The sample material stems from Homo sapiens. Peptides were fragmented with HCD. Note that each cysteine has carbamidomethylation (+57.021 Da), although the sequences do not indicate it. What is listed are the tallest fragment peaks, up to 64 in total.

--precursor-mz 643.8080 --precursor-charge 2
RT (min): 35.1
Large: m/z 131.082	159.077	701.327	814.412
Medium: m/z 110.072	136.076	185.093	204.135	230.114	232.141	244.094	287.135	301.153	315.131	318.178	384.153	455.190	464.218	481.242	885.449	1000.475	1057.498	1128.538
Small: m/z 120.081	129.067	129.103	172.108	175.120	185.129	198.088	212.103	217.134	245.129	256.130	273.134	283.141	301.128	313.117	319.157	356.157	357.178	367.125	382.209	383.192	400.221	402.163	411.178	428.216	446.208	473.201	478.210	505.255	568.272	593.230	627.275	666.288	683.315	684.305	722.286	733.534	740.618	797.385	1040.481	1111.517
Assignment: SAAGDALGYYNGK
Confidence: firm, 99%
Observed mass: 1285.601 Da
Annotated peaks: 129.067 = internal-AG | 129.103 = y1-H2O | 131.082 = a2 | 136.076 = immonium Y | 159.077 = b2 | 185.129 = internal-AL | 204.135 = y2 | 212.103 = b3-H2O | 230.114 = b3 | 244.094 = internal-AGD | 287.135 = b4 | 301.153 = y3-NH3 | 315.131 = internal-AAGD | 318.178 = y3 | 357.178 = internal-GDAL | 384.153 = b5-H2O | 402.163 = b5 | 455.190 = b6-H2O | 464.218 = y4-NH3 | 473.201 = b6 | 481.242 = y4 | 568.272 = b7-H2O | 627.275 = y5-NH3 | 684.305 = y6-NH3 | 701.327 = y6 | 797.385 = y7-NH3 | 814.412 = y7 | 885.449 = y8 | 1000.475 = y9 | 1040.481 = y10-NH3 | 1057.498 = y10 | 1111.517 = y11-NH3 | 1128.538 = y11